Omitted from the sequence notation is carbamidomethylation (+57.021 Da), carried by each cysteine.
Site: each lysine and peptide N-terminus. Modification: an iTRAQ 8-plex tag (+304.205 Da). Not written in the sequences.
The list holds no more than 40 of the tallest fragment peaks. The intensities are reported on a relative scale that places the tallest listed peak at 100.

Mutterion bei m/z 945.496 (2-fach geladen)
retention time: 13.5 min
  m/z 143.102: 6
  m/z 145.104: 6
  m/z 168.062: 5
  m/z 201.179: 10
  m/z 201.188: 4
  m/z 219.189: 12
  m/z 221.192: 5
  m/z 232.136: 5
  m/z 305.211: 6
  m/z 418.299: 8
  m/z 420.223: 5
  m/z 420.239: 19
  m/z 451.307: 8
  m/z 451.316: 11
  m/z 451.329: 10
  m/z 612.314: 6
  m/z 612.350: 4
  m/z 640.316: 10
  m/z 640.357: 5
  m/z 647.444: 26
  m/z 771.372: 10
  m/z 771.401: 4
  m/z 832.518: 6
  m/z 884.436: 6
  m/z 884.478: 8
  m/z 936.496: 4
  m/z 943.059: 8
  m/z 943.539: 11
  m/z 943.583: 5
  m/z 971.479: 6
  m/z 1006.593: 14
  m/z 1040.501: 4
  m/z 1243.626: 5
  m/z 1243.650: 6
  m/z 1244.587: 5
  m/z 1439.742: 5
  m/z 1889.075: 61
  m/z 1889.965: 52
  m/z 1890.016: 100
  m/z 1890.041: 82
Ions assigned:
ion	m/z
y1 +K	451.316
y3 +PV	647.444
y5 +GQ	832.518
y7 +SS	1006.593
b1 +D	420.239
b3 +GY	640.316
b4 +M	771.372
b5 +I	884.436
b6 +S	971.479
b11	1439.742
b7-H2O	1040.501
parent-H2O²⁺	936.496
parent	1890.016
cleaved tag	305.211
Leading candidate: DGYMISSGQPVK [99%]
Modifications: only the fixed ones
Calculated mass: 1889.0178 Da
Backbone bonds with an ion: 8 of 11
Residues the ladder does not order: G2-Y3, G8-Q9, P10-V11

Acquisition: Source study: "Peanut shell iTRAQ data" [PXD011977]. The sample was taken from Arachis hypogaea. Sample details: run type: fraction series; material: shell; extract: high-pH reversed-phase peptide fraction; itraq channels: mixed treatment conditions. Protein cleavage by trypsin. Instrument | TripleTOF 5600.